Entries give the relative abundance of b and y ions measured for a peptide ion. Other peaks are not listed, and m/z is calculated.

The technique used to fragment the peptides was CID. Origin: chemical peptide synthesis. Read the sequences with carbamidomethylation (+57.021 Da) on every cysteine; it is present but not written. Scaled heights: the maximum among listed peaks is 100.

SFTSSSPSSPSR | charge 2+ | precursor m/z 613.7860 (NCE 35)
175.119 | 1 "y1+"
235.108 | 10 "b2+"
262.151 | 1 "y2+"
315.664 | 1 "y6++"
336.155 | 10 "b3+"
359.180 | 28 "y7++"
359.204 | 28 "y3+"
402.696 | 1 "y8++"
423.187 | 3 "b4+"
446.212 | 9 "y9++"
446.236 | 9 "y4+"
496.736 | 39 "y10++"
510.219 | 8 "b5+"
533.268 | 4 "y5+"
570.270 | 2 "y11++"
597.251 | 21 "b6+"
630.321 | 100 "y6+"
694.304 | 1 "b7+"
717.353 | 46 "y7+"
781.336 | 4 "b8+"
804.385 | 25 "y8+"
868.368 | 13 "b9+"
891.417 | 27 "y9+"
965.421 | 1 "b10+"
992.464 | 29 "y10+"
1052.453 | 1 "b11+"

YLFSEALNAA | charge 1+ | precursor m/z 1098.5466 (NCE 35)
424.223 | 1 "b3+"
459.256 | 3 "y5+"
511.255 | 1 "b4+"
588.299 | 1 "y6+"
640.298 | 4 "b5+"
675.331 | 3 "y7+"
711.335 | 12 "b6+"
822.399 | 3 "y8+"
824.419 | 23 "b7+"
935.483 | 1 "y9+"
938.462 | 20 "b8+"
1009.499 | 100 "b9+"

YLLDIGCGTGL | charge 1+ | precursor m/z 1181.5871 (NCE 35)
347.193 | 3 "y4+"
390.239 | 3 "b3+"
505.266 | 17 "b4+"
507.223 | 23 "y5+"
564.245 | 86 "y6+"
618.350 | 23 "b5+"
675.371 | 15 "b6+"
677.329 | 58 "y7+"
792.356 | 34 "y8+"
835.402 | 44 "b7+"
892.423 | 27 "b8+"
905.440 | 47 "y9+"
993.471 | 100 "b9+"
1018.524 | 3 "y10+"
1050.492 | 52 "b10+"

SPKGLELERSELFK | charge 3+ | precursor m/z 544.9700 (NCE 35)
157.097 | 1 "b3++"
185.092 | 3 "b2+"
204.136 | 1 "y3++"
242.150 | 1 "b5++"
294.181 | 5 "y2+"
306.671 | 1 "b6++"
312.174 | 1 "y5++"
313.187 | 2 "b3+"
363.213 | 1 "b7++"
370.208 | 1 "b4+"
390.224 | 6 "y6++"
407.265 | 7 "y3+"
427.735 | 1 "b8++"
454.745 | 1 "y7++"
505.785 | 1 "b9++"
511.287 | 22 "y8++"
536.308 | 2 "y4+"
549.301 | 1 "b10++"
575.809 | 2 "y9++"
612.335 | 7 "b6+"
613.822 | 19 "b11++"
623.340 | 3 "y5+"
632.351 | 7 "y10++"
660.862 | 100 "y11++"
670.364 | 17 "b12++"
724.909 | 52 "y12++"
725.419 | 52 "b7+"
743.899 | 41 "b13++"
773.435 | 2 "y13++"
779.441 | 1 "y6+"
854.462 | 2 "b8+"
908.484 | 1 "y7+"
1010.563 | 1 "b9+"
1021.568 | 1 "y8+"
1097.595 | 1 "b10+"
1150.610 | 1 "y9+"
1226.638 | 1 "b11+"
1263.694 | 1 "y10+"
1320.716 | 1 "y11+"
1339.722 | 1 "b12+"

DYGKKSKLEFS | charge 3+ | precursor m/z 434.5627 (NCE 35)
232.611 | 1 "b4++"
253.118 | 3 "y2+"
279.098 | 5 "b2+"
296.658 | 1 "b5++"
312.174 | 1 "y5++"
336.119 | 1 "b3+"
340.174 | 1 "b6++"
355.690 | 1 "y6++"
382.161 | 2 "y3+"
404.222 | 2 "b7++"
419.737 | 7 "y7++"
464.214 | 1 "b4+"
483.785 | 1 "y8++"
495.245 | 1 "y4+"
525.285 | 7 "b9++"
592.309 | 1 "b5+"
593.827 | 2 "y10++"
598.819 | 100 "b10++"
623.340 | 1 "y5+"
679.341 | 1 "b6+"
710.372 | 1 "y6+"
807.436 | 1 "b7+"
838.467 | 1 "y7+"
920.520 | 1 "b8+"
1049.563 | 1 "b9+"

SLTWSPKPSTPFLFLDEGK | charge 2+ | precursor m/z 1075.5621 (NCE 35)
333.177 | 4 "y3+"
448.204 | 10 "y4+"
488.250 | 3 "b4+"
533.284 | 1 "y9++"
543.285 | 5 "b10++"
561.288 | 17 "y5+"
575.282 | 6 "b5+"
627.324 | 3 "y11++"
665.346 | 2 "b12++"
672.335 | 2 "b6+"
675.851 | 6 "y12++"
708.356 | 27 "y6+"
739.898 | 3 "y13++"
788.424 | 19 "y14++"
795.422 | 4 "b14++"
800.430 | 6 "b7+"
821.440 | 13 "y7+"
831.940 | 13 "y15++"
851.964 | 1 "b15++"
897.483 | 7 "b8+"
909.477 | 3 "b16++"
924.980 | 12 "y16++"
968.509 | 11 "y8+"
973.999 | 7 "b17++"
975.504 | 32 "y17++"
984.515 | 7 "b9+"
1002.509 | 15 "b18++"
1065.562 | 25 "y9+"
1085.563 | 6 "b10+"
1166.609 | 7 "y10+"
1253.641 | 9 "y11+"
1329.684 | 11 "b12+"
1350.694 | 100 "y12+"
1442.768 | 16 "b13+"
1575.842 | 71 "y14+"
1589.836 | 14 "b14+"
1662.874 | 16 "y15+"
1702.920 | 12 "b15+"
1817.947 | 21 "b16+"
1848.953 | 2 "y16+"
1946.990 | 9 "b17+"
1950.001 | 2 "y17+"

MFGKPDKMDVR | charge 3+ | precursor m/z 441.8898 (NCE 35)
137.597 | 1 "y2++"
175.119 | 3 "y1+"
195.111 | 1 "y3++"
232.620 | 1 "b4++"
260.631 | 3 "y4++"
274.187 | 75 "y2+"
279.116 | 13 "b2+"
281.146 | 1 "b5++"
324.679 | 6 "y5++"
336.138 | 1 "b3+"
338.660 | 1 "b6++"
382.192 | 1 "y6++"
389.214 | 5 "y3+"
402.707 | 3 "b7++"
430.718 | 17 "y7++"
464.233 | 1 "b4+"
468.228 | 3 "b8++"
494.766 | 3 "y8++"
520.255 | 8 "y4+"
523.277 | 91 "y9++"
525.741 | 48 "b9++"
561.285 | 2 "b5+"
575.275 | 2 "b10++"
596.811 | 100 "y10++"
648.350 | 2 "y5+"
676.312 | 4 "b6+"
763.377 | 1 "y6+"
804.407 | 3 "b7+"
860.429 | 7 "y7+"
935.448 | 1 "b8+"
1045.546 | 1 "y9+"